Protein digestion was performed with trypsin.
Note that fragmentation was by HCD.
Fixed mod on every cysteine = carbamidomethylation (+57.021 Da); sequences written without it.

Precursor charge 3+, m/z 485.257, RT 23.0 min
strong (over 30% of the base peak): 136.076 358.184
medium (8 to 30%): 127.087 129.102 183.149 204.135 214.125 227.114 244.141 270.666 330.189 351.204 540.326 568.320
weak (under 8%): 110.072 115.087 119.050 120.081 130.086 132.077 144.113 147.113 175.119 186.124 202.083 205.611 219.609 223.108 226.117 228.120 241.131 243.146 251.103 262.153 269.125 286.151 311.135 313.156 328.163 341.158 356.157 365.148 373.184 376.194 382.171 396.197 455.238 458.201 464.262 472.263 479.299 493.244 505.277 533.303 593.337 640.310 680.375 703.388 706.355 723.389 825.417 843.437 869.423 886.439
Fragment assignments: -
Peptide matches: unknown